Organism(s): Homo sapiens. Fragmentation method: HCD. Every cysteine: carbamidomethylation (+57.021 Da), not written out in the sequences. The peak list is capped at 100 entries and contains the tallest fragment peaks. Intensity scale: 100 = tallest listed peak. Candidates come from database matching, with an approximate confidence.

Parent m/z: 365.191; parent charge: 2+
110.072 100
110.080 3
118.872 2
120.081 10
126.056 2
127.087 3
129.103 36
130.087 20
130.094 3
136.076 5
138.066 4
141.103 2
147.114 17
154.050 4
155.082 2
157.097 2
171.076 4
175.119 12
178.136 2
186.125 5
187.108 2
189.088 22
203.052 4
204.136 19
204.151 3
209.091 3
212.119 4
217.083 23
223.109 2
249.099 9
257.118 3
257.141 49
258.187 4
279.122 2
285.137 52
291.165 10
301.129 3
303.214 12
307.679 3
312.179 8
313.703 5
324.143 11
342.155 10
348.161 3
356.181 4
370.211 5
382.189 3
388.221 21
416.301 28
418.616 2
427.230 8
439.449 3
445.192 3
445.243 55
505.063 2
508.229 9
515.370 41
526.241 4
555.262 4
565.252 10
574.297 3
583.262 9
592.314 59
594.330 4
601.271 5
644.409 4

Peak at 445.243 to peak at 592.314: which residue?
The gap comes to 147.071. The residue that fits is phenylalanine (F), residue mass 147.068.

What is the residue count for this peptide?
Length: 7 residues.

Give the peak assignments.
147.114 -> y1+ +K, 204.136 -> y2+ +G, 291.165 -> y3+ +S, 388.221 -> y4+ +P, 445.243 -> y5+ +G, 592.314 -> y6+ +F, 285.137 -> b2+ +HF, 342.155 -> b3+ +G, 526.241 -> b5+ +PS, 583.262 -> b6+ +G, 129.103 -> y1-H2O+, 130.087 -> y1-NH3+, 186.125 -> y2-H2O+, 187.108 -> y2-NH3+, 370.211 -> y4-H2O+, 427.230 -> y5-H2O+, 574.297 -> y6-H2O+, 324.143 -> b3-H2O+, 508.229 -> b5-H2O+, 565.252 -> b6-H2O+, 257.141 -> a2+, 356.181 -> precursor-H2O++, 127.087 -> int. GP-CO, 155.082 -> int. GP, 110.072 -> imm. H, 120.081 -> imm. F

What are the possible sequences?
HFGPSGK
Probability correct: 99%

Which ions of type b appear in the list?
b2, b3, b5 and b6.

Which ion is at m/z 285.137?
Assignment for m/z 285.137: b2+, i.e. the first 2 residues (HF), charge 1+.

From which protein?
Myosin-7B (MYH7B, A7E2Y1), residues 296 to 302.